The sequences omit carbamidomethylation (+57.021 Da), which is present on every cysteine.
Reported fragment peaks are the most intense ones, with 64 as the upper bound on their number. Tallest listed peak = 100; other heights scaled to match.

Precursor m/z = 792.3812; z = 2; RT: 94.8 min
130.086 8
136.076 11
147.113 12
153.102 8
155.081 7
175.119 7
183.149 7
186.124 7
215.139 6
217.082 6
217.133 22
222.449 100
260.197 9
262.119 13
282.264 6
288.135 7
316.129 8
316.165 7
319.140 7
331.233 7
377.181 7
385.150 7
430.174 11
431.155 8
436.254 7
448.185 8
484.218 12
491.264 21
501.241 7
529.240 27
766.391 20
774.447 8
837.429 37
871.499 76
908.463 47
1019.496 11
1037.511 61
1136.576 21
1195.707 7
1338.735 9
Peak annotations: 147.113 [y1 +K]; 331.233 [y3 +IA]; 491.264 [y4 +C]; 766.391 [y6 +FQ]; 837.429 [y7 +A]; 908.463 [y8 +A]; 1037.511 [y9 +E]; 1136.576 [y10 +V]; 448.185 [b4]; 130.086 [y1-NH3]; 1019.496 [y9-H2O]; 316.129 [b3-H2O]; 430.174 [b4-H2O]; 431.155 [b4-NH3]; 529.240 [b5-H2O]; 262.119 [int FN]; 319.140 [int GFN]
ID: EGFNVEAAFQCIAK, probability 99%
Mods: only the fixed ones
Formula: C70H106N18O22S
Matched intensity: 48%
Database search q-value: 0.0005
Protein's organism: Cajanus cajan
Measured neutral mass: 1582.748 Da
Stretches of unproven order: E1-N4, F9-Q10, I12-A13

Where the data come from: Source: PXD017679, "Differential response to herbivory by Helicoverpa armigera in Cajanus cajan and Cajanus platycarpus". Species: Cajanus cajan. The sample: material: leaf. Proteins were subjected to digestion with trypsin. The instrument was Q Exactive HF.